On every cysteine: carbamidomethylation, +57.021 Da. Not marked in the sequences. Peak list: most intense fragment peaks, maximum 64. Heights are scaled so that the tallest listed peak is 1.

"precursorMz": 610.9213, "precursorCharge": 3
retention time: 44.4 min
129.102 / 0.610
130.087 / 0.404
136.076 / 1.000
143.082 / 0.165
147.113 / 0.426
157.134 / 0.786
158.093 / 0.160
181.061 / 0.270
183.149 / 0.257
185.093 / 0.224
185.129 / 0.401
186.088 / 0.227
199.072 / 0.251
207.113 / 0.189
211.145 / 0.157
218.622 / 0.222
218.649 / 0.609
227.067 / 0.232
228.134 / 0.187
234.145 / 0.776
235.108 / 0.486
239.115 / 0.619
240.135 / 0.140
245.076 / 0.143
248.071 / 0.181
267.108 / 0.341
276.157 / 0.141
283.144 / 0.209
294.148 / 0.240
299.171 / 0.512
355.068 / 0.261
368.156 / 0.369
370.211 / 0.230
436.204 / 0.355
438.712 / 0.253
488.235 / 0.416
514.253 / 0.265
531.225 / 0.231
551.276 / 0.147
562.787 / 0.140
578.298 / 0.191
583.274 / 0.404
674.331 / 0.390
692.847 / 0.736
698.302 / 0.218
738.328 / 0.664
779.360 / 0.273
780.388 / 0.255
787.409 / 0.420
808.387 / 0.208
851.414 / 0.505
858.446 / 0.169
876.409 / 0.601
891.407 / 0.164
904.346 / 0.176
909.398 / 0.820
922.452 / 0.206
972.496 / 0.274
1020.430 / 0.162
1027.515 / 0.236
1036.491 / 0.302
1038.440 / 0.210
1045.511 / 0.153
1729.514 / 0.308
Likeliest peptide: EDFYTHEPNDFSDSK
Conf.: firm
PTMs: none
Chemical formula: C80H107N19O31
Precursor error: +2.2 ppm
Explained intensity: 31%
Bond coverage: 8 of 14
Residues whose order the peaks leave open: E1-D2, F3-H6, P8-N9, S12-D13
Annotation: 129.10 y1-18, 130.09 y1-17, 136.08 imm. Y, 147.11 y1, 227.07 b2-18, 234.15 y2, 245.08 b2, 368.16 internal THE, 436.20 y4, 531.23 internal YTHE, 583.27 y5, 698.30 y6, 904.35 b7-18, 909.40 y8, 1020.43 y9-18, 1038.44 y9
Probable co-eluting peptide: ALNALCNGLM[Oxidation]K/2 at m/z 610.81, with 185.13 b2, 294.15 y2, 299.17 b3, 370.21 b4, 578.30 y5, 738.33 y6, 851.41 y7, 922.45 y8, 1036.49 y9

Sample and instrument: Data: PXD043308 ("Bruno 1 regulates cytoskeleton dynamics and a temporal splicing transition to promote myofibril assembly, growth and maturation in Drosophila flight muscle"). Derived from Drosophila melanogaster. Experimental condition: material: flight muscle. Protein cleavage by trypsin. These are HCD spectra acquired on Q Exactive HF.